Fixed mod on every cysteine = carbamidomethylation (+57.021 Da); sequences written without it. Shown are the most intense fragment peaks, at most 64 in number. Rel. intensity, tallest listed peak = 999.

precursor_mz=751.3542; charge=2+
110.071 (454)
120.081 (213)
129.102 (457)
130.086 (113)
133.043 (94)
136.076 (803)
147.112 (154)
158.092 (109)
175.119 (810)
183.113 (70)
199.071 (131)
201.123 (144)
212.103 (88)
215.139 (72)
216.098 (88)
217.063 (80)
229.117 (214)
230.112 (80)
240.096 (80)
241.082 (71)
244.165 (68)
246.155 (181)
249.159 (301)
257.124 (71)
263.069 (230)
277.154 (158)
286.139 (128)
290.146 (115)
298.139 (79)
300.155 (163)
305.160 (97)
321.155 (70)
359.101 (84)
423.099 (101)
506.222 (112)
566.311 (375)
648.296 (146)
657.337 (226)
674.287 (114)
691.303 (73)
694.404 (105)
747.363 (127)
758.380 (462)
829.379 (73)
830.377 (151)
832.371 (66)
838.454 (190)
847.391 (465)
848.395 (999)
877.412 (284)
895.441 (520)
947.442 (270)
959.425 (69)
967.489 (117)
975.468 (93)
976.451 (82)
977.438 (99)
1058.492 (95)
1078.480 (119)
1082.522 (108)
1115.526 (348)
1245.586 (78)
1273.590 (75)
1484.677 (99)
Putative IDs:
- LDSAGYHTGYVYR	0.99
Mods: none; Explained intensity: 37%; Cleavages seen: 7 of 12; Protein match: Adducin related protein (G4V7X9); Location: 390-402; Protein's organism: Schistosoma mansoni; Measured neutral mass: 1500.694 Da; Order not shown by the fragments: L1-D2, S3-A4, G9-Y12
Matched peaks: y(1) at 175.12, imm(Y) at 136.08, y(7) at 895.44, y(6) at 758.38, imm(H) at 110.07, y(9) at 1115.53, y(5) at 657.34, b(2) at 229.12, a(2) at 201.12, y(1)-NH3 at 158.09, y(8) at 1058.49, internal SAG at 216.10, b(3)-H2O at 298.14, y(11) at 1273.59, y(2)-NH3 at 321.16

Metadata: This sample is of Schistosoma mansoni origin. Conditions of this sample: material: male posterior third (back end); time: adult, 45 days after mouse infection; sex: male. The protease here was trypsin.